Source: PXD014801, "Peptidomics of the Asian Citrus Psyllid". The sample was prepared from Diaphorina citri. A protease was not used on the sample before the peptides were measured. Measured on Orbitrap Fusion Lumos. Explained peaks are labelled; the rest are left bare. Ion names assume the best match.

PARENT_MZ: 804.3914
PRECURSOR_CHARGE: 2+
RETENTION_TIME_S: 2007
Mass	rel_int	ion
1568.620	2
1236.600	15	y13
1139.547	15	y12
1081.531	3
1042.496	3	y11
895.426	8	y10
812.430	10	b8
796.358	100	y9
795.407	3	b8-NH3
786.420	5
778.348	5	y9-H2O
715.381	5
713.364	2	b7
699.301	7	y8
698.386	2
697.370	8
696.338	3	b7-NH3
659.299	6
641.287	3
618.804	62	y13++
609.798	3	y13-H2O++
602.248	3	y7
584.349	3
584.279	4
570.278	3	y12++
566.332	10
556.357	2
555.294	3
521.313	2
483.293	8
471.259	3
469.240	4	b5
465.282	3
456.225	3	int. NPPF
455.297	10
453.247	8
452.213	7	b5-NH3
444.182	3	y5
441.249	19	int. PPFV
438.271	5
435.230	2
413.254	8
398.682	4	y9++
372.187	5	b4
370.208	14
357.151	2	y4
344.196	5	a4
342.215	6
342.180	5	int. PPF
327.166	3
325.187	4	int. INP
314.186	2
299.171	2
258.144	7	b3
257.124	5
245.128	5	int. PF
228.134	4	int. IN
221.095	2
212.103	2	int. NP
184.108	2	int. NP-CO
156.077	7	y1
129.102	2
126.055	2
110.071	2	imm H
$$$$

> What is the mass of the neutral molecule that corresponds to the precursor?
1606.768 Da, from (m/z − 1.00728) × 2.

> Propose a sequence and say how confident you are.
SGINPPFVPPSASSGGH
Probability correct: 0.99
Runners-up: none in contention

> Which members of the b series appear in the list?
b3, b4, b5, b7 and b8.

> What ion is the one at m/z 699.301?
m/z 699.301 is identified as y8, representing the last 8 residues (PSASSGGH), charge 1+.